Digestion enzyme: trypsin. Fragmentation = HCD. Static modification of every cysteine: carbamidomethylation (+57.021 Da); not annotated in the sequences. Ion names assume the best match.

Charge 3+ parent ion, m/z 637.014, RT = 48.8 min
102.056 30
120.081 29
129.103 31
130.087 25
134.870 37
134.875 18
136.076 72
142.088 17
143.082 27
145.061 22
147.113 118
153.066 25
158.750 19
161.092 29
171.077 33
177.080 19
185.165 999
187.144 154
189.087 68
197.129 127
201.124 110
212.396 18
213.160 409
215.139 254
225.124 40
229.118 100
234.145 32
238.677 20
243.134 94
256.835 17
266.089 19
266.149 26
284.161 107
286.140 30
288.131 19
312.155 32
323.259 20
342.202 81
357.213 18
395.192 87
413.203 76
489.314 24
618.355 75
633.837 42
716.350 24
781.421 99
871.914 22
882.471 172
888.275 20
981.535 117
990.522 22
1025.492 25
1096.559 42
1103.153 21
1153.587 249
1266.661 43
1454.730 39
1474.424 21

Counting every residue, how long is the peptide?
17 residues.

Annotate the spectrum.
147.113 [y1], 234.145 [y2], 489.314 [y4], 618.355 [y5], 781.421 [y6], 882.471 [y7], 981.535 [y8], 1096.559 [y9], 1153.587 [y10], 1266.661 [y11], 633.837 [y11++], 1454.730 [y13], 213.160 [b2], 342.202 [b3], 129.103 [y1-H2O], 130.087 [y1-NH3], 185.165 [a2], 161.092 [internal ST-CO], 171.077 [internal ST-H2O], 187.144 [internal TI-CO], 189.087 [internal ST], 197.129 [internal TI-H2O], 201.124 [internal IS], 215.139 [internal TI], 225.124 [internal EI-H2O], 229.118 [internal VE], 243.134 [internal EI], 286.140 [internal IGD], 102.056 [imm E], 136.076 [imm Y]

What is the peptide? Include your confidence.
LVEISTIGDVTYERVSK
Confidence: near certain

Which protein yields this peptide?
Gastrotropin (Fabp6, P51162), residues 109 to 125.

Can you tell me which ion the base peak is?
m/z 185.165 is labelled a2, which refers to the first 2 residues (LV), charge 1+, minus CO.